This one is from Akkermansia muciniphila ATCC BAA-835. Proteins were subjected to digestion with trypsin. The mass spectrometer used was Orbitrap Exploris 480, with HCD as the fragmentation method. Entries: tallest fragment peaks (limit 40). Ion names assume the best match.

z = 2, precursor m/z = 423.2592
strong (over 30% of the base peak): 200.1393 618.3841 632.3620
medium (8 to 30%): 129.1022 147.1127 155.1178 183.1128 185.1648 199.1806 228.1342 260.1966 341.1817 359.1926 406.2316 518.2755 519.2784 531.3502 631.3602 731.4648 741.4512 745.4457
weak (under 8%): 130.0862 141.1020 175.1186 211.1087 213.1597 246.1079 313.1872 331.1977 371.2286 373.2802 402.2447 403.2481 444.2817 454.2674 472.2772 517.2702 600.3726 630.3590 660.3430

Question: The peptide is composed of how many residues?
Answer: Its length is 8 residues.

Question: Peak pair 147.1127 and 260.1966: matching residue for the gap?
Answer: It works out to 113.0839, which fits leucine or isoleucine (L/I) (residue mass 113.0841).

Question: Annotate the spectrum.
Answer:
  147.1127 y1
  260.1966 y2
  373.2802 y3
  531.3502 y5
  618.3841 y6
  731.4648 y7
  228.1342 b2
  129.1022 y1-H2O
  130.0862 y1-NH3
  600.3726 y6-H2O
  211.1087 b2-NH3
  200.1393 a2
  246.1079 int SGT
  359.1926 int LSGT

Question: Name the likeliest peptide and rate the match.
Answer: NLSGTILK (99%)